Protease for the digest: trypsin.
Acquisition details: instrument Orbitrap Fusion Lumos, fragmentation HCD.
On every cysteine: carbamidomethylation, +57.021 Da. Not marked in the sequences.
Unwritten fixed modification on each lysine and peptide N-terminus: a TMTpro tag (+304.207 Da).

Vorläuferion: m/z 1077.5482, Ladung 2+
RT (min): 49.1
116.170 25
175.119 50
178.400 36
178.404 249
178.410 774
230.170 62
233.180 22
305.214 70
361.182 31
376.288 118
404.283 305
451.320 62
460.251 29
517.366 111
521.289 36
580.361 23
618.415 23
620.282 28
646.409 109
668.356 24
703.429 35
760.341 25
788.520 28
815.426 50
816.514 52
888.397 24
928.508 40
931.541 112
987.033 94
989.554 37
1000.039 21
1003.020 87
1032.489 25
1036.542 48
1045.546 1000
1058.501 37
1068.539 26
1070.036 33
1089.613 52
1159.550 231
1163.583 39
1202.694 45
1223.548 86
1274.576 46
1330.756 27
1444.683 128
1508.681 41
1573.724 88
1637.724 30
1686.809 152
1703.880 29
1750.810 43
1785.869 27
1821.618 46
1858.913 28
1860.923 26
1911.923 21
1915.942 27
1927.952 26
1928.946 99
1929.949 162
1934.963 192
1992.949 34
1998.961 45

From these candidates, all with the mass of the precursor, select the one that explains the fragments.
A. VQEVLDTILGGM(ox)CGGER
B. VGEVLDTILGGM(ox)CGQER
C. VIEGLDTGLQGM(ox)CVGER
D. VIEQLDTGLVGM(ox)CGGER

VIEGLDTGLQGM(ox)CVGER (C). b and y ions matched in the spectrum: 6 for A, 3 for B, 17 for C and 8 for D.

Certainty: secure
Fragment assignments:
175.119  y1
305.214  cleaved tag
361.182  y3
376.288  a1
404.283  b1
460.251  y4
517.366  b2
618.415  a3
620.282  y5
646.409  b3
703.429  b4
760.341  y7-CH4SO
788.520  a5
816.514  b5
888.397  y8-CH4SO
931.541  b6
1045.546  parent-CH4SO^2
1058.501  y10-CH4SO
1068.539  parent-H2O^2
1089.613  b8
1159.550  y11-CH4SO
1202.694  b9
1223.548  y11
1274.576  y12-CH4SO
1330.756  b10
1444.683  y14-CH4SO
1508.681  y14
1573.724  y15-CH4SO
1637.724  y15
1686.809  y16-CH4SO
1750.810  y16